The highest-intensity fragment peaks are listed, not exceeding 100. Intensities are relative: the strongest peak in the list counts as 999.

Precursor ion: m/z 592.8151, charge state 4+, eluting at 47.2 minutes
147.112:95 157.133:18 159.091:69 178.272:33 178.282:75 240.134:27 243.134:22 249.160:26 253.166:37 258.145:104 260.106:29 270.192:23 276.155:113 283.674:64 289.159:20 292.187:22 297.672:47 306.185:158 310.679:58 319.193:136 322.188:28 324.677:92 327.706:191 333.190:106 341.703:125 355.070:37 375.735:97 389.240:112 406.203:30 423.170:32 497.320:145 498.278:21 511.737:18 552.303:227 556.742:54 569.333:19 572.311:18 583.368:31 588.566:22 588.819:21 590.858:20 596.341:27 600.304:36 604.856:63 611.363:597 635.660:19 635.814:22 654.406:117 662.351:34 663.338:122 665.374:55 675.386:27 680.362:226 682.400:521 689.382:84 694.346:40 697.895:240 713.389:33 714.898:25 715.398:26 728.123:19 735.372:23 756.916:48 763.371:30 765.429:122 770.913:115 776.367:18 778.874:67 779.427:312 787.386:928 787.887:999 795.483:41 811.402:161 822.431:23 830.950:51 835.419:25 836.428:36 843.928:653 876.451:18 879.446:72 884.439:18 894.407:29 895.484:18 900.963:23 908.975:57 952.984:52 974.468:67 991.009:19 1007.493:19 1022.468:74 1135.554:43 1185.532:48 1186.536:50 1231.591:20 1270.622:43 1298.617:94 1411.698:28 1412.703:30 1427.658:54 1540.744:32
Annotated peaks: 147.112: y1 +K | 276.155: y2 +E | 389.240: y3 +L | 552.303: y4 +Y | 680.362: y5 +Q | 811.402: y6 +M | 406.203: y6(2+) | 974.468: y7 +Y | 1231.591: y9 +AW | 694.346: y10(2+) +R | 787.386: y11(2+) +W | 843.928: y12(2+) +I | 879.446: y13(2+) +A | 270.192: b2 +IR | 497.320: b4 +LN | 249.160: b4(2+) | 611.363: b5 +N | 306.185: b5(2+) | 682.400: b6 +A | 341.703: b6(2+) | 795.483: b7 +I | 569.333: b9(2+) +WR | 604.856: b10(2+) +A | 697.895: b11(2+) +W | 779.427: b12(2+) +Y | 908.975: b14(2+) +MQ | 258.145: y2-H2O | 662.351: y5-H2O | 663.338: y5-NH3 | 778.874: y11-NH3(2+) | 835.419: y12-NH3(2+) | 253.166: b2-NH3 | 297.672: b5-NH3(2+) | 665.374: b6-NH3 | 333.190: b6-NH3(2+) | 596.341: b10-NH3(2+) | 689.382: b11-NH3(2+) | 770.913: b12-NH3(2+) | 836.428: b13-NH3(2+) | 583.368: a5 | 654.406: a6 | 243.134: internal LE | 260.106: internal MQ | 423.170: internal YMQ | 498.278: internal RLNN | 600.304: internal WRAW | 159.091: imm. W | 787.887: y11(2+) iso1
Proposed sequence: IRLNNAIWRAWYMQYLEK
Est. probability: 99%
Other possibilities: none found
PTMs: none
Chemical formula: C111H166N30O26S
Calculated monoisotopic mass: 2367.2310 Da
Explained intensity: 77%
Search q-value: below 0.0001
Neutral mass: 2367.231 Da

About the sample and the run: Species listed for the study: Homo sapiens and Mus musculus. Experimental condition: genotype: JMJD5 catalytically dead mutant. Cleavage enzyme: trypsin. Recorded with HCD fragmentation (instrument: Orbitrap Fusion Lumos).